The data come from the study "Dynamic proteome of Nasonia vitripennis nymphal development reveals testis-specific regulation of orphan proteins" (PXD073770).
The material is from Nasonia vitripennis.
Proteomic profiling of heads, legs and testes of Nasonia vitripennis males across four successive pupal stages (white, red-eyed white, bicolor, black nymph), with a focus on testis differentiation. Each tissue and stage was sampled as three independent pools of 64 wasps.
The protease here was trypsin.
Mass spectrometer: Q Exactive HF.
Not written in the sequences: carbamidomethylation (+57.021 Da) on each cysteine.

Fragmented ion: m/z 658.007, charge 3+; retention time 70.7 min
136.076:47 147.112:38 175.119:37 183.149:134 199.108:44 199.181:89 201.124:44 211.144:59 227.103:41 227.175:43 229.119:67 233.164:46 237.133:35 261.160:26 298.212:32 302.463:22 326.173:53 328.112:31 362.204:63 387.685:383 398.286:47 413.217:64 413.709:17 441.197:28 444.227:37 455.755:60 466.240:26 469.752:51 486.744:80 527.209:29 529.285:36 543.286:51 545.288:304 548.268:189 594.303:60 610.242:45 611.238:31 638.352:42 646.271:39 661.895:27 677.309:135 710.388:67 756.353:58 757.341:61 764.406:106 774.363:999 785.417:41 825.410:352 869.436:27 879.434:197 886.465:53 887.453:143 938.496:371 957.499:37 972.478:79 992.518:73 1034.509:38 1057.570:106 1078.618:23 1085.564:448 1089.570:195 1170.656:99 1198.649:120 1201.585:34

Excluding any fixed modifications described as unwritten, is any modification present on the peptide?
No, none.

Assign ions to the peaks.
147.11 y1 +K | 362.20 y3 +NT | 548.27 y5 +GE | 677.31 y6 +E | 774.36 y7 +P | 387.69 y7^2 | 887.45 y8 +L | 444.23 y8^2 | 1034.51 y9 +F | 229.12 b2 +ID | 710.39 b6 | 825.41 b7 +D | 938.50 b8 +L | 469.75 b8^2 | 1085.56 b9 +F | 543.29 b9^2 | 1198.65 b10 +L | 756.35 y7-H2O | 757.34 y7-NH3 | 869.44 y8-H2O | 201.12 a2 | 1057.57 a9 | 1170.66 a10 | 183.15 int. IP-CO | 199.11 int. PE-CO | 211.14 int. IP | 227.10 int. PE | 233.16 int. LF-CO | 261.16 int. LF | 326.17 int. IPD | 328.11 int. PDD | 441.20 int. IPDD | 527.21 int. PEGEN

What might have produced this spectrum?
IDRIPDDLFLPEGENTK (0.99)

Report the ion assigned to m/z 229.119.
mz=229.119; ion=b2; description=the first 2 residues (ID), charge 1+

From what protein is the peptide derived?
non-specific serine/threonine protein kinase (A0A7M7T6N7), residues 7809 to 7825; number of other genes with the same peptide: 9.